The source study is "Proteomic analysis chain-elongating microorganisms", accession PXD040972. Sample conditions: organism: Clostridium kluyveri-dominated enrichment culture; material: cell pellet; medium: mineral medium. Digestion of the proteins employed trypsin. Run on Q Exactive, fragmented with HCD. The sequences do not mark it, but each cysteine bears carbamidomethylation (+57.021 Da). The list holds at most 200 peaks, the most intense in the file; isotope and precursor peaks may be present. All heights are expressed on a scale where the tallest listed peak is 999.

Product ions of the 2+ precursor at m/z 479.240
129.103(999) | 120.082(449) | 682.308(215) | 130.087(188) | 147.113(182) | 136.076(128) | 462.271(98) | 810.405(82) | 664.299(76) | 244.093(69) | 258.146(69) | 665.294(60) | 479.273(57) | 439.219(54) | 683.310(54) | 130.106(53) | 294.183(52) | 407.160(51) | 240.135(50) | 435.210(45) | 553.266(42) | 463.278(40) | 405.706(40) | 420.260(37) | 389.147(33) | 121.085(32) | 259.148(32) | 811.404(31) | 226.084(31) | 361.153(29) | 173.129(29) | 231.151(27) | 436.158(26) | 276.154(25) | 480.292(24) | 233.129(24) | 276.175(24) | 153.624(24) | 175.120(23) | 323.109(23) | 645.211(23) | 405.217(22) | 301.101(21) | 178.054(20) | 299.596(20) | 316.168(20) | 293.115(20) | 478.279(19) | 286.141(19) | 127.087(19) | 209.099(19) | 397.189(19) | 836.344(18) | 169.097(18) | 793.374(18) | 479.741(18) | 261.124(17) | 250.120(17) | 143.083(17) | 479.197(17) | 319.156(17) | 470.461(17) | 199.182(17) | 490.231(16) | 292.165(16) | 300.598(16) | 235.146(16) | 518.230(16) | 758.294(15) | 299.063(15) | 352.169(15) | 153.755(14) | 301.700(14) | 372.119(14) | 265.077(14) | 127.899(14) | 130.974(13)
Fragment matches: 147.113 -> y1, 276.154 -> y2, 439.219 -> y3, 553.266 -> y4, 810.405 -> y6, 405.706 -> y6++, 276.175 -> b2, 405.217 -> b3, 682.308 -> b5, 129.103 -> y1-H2O, 130.087 -> y1-NH3, 258.146 -> y2-H2O, 793.374 -> y6-NH3, 397.189 -> y6-NH3++, 664.299 -> b5-H2O, 665.294 -> b5-NH3, 226.084 -> internal EN-H2O, 244.093 -> internal EN, 293.115 -> internal YE, 389.147 -> internal ENY-H2O, 407.160 -> internal ENY, 120.082 -> immonium F, 136.076 -> immonium Y, 121.085 -> immonium F iso1, 130.106 -> y1-H2O iso1, 683.310 -> b5 iso1, 811.404 -> y6 iso1
Top hit: FKENYEK (confident, 99%)
Share of listed intensity explained: 72%
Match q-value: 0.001
Residues the ladder does not order: none